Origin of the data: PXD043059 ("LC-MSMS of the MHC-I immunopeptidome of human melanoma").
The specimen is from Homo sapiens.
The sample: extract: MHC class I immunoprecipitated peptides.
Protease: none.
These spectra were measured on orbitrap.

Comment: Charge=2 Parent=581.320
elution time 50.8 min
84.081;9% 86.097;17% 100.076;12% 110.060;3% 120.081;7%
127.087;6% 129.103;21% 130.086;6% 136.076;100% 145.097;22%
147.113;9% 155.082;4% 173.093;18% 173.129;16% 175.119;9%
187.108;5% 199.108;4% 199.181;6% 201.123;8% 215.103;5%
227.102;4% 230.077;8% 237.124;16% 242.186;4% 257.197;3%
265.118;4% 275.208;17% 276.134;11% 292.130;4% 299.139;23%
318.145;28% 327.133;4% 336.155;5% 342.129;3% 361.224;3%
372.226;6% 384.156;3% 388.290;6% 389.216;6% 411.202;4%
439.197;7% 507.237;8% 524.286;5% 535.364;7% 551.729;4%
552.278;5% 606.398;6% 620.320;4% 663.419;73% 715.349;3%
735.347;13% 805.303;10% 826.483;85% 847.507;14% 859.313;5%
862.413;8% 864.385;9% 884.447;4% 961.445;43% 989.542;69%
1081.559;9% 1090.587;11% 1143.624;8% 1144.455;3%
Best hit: ATYYGAFIKK
Match confidence: 0.99
Share of listed intensity explained: 70%
Cleavages seen: 9 of 9
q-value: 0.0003
Precursor neutral mass: 1160.625 Da
Ions assigned: 84.081 is Imm-K-NH3, 86.097 is Imm-L/I, 120.081 is Imm-F, 129.103 is y_1-H2O, 130.086 is y_1-NH3, 136.076 is Imm-Y, 145.097 is a_2, 147.113 is y_1, 155.082 is b_2-H2O, 173.093 is b_2, 237.124 is internal-TY-CO, 242.186 is internal-IK, 257.197 is y_2-H2O, 265.118 is internal-TY, 275.208 is y_2, 276.134 is internal-GAF, 292.130 is internal-YGA, 299.139 is internal-YY-CO, 318.145 is b_3-H2O, 327.133 is internal-YY, 336.155 is b_3, 384.156 is internal-YYG, 388.290 is y_3, 389.216 is internal-GAFI, 439.197 is internal-YGAF, 535.364 is y_4, 606.398 is y_5, 663.419 is y_6, 826.483 is y_7, 989.542 is y_8, 1090.587 is y_9